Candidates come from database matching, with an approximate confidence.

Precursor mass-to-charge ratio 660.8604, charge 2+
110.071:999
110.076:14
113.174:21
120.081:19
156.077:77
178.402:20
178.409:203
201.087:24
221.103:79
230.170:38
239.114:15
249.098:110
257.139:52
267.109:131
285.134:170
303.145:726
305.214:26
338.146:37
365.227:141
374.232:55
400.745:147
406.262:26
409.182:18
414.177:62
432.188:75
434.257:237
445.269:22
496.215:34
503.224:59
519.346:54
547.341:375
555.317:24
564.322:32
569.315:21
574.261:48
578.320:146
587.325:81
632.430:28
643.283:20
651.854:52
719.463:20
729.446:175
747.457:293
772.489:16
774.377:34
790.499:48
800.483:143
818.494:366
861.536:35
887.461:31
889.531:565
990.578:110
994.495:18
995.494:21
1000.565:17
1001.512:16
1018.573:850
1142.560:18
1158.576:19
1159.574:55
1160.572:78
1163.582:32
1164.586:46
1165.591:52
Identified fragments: {"303.145": "y2 +HF", "432.188": "y3 +E", "503.224": "y4 +A", "574.261": "y5 +A", "774.377": "y7 +LS", "887.461": "y8 +I", "434.257": "b1 +[+304.2071]-E", "547.341": "b2 +I", "747.457": "b4 +LS", "818.494": "b5 +A", "889.531": "b6 +A", "1018.573": "b7 +E", "578.320": "b8²⁺ +H", "285.134": "y2-H2O", "414.177": "y3-H2O", "643.283": "y6-H2O", "729.446": "b4-H2O", "800.483": "b5-H2O", "1000.565": "b7-H2O", "569.315": "b8-H2O²⁺", "406.262": "a1", "519.346": "a2", "632.430": "a3", "719.463": "a4", "790.499": "a5", "861.536": "a6", "990.578": "a7", "651.854": "precursor-H2O²⁺", "201.087": "AE internal", "239.114": "EH-CO internal", "249.098": "EH-H2O internal", "267.109": "EH internal", "338.146": "AEH internal", "409.182": "AAEH internal", "110.071": "H immonium", "120.081": "F immonium", "305.214": "tag ion"}
Sequence: [+304.2071]-EILSAAEHF, uncertain / [+304.2071]-EIISAAEHF, uncertain
Leucine and isoleucine cannot be told apart here.
Neutral mass: 1319.706 Da

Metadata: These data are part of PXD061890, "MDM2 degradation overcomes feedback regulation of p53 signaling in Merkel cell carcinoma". Sample organism: Homo sapiens. Digestion was done with trypsin. MS/MS on Orbitrap Fusion Lumos, fragmentation by HCD.